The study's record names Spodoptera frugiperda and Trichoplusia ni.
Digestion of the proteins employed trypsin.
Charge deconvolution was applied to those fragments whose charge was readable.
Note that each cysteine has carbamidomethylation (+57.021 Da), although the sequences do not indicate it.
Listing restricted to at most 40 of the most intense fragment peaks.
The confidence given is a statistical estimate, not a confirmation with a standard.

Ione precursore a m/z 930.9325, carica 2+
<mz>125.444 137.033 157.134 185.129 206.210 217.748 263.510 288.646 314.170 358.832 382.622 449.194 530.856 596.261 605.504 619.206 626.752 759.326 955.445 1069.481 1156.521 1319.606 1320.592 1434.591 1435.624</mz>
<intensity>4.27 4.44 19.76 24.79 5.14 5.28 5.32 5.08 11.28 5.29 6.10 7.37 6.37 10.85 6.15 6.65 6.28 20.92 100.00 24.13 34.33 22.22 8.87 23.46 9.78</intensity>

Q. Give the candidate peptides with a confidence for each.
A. AIELDYSNPVYFCNR
Confidence: secure
Other possibilities: none found

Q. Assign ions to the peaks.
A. 449.194 y3 | 596.261 y4 | 759.326 y5 | 955.445 y7 | 1069.481 y8 | 1156.521 y9 | 1434.591 y11 | 185.129 b2 | 314.170 b3 | 157.134 a2

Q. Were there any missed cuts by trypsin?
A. Missed cleavages: none.

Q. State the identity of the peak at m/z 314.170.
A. m/z 314.170 is b3: the first 3 residues (AIE), charge 1+.